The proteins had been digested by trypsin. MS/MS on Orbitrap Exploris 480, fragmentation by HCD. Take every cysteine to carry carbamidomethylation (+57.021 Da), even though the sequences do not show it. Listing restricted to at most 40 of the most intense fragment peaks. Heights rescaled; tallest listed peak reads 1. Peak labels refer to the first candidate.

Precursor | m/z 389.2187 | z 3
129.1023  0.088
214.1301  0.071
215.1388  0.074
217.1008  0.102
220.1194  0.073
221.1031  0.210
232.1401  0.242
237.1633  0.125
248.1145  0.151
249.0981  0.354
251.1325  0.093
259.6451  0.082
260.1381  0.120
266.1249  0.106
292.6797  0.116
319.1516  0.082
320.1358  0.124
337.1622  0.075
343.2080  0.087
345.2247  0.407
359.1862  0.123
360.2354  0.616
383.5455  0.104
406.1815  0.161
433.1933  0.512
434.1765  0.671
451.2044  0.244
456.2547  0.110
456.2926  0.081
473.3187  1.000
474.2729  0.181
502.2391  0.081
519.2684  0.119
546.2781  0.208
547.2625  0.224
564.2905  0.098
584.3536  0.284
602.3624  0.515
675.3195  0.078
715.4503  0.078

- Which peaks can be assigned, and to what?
  473.3187: y4, 434.1765: b4-NH3, 360.2354: y3, 602.3624: y5, 433.1933: b4-H2O, 249.0981: b2-NH3, 584.3536: y5-H2O, 451.2044: b4, 547.2625: b5-NH3, 546.2781: b5-H2O, 248.1145: b2-H2O, 237.1633: y4²⁺, 320.1358: b3-NH3, 292.6797: y5-H2O²⁺, 456.2547: internal-EIGR, 266.1249: b2, 383.5455: precursor-NH3³⁺, 217.1008: b4-H2O²⁺, 564.2905: b5, 129.1023: y1-H2O, 343.2080: y3-NH3, 319.1516: b3-H2O, 456.2926: y4-NH3, 675.3195: b6-H2O, 715.4503: y6, 337.1622: b3, 214.1301: internal-GR

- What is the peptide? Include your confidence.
  1. QHANIEIGRK - 99%

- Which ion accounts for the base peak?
  m/z 473.3187 is due to y4, that is, the last 4 residues (IGRK), charge 1+.

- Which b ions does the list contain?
  b2, b3, b4 and b5.

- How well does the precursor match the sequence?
  The calculated m/z equals 389.2194; accordingly, the error equals -1.8 ppm.

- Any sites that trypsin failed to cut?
  The count is 1, after R9.